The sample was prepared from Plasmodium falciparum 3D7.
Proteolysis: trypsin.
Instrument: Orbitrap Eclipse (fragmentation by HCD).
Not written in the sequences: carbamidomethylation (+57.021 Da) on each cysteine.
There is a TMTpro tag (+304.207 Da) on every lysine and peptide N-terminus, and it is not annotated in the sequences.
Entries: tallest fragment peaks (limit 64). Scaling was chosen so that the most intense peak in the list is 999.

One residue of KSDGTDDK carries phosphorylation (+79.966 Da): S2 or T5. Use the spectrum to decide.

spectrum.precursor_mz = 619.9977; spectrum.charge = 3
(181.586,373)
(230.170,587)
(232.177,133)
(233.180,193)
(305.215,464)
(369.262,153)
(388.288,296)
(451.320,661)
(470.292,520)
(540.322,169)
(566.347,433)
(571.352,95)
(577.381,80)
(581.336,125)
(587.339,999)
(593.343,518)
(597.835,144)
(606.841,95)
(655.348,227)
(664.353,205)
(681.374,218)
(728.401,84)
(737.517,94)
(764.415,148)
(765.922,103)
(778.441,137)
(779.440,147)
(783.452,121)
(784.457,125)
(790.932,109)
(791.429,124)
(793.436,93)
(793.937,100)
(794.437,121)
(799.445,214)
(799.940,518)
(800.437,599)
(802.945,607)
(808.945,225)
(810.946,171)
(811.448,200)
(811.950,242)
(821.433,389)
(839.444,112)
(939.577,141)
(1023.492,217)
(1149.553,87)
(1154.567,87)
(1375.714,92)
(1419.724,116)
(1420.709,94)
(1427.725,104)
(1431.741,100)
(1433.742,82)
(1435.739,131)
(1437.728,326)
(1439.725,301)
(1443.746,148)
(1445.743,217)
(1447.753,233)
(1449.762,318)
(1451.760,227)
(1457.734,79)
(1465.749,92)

The site is T5, and the peptide is written KSDGT(+79.97)DDK. T5 fits b3^2 at 470.292 and b3 at 939.577; the alternative, S2, fails to.

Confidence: 0.99
Annotated peaks:
m/z 587.339: prec-H3PO4^3
m/z 451.320: y1
m/z 470.292: b3^2
m/z 305.215: whole tag
m/z 566.347: y2
m/z 821.433: y5-H3PO4
m/z 655.348: b7-H3PO4^2
m/z 681.374: y3
m/z 1023.492: y7-H3PO4
m/z 664.353: y3-NH3
m/z 540.322: b5-H3PO4^2
m/z 369.262: b1^2
m/z 764.415: y4-H3PO4
m/z 597.835: b6-H3PO4^2
m/z 939.577: b3
m/z 737.517: b1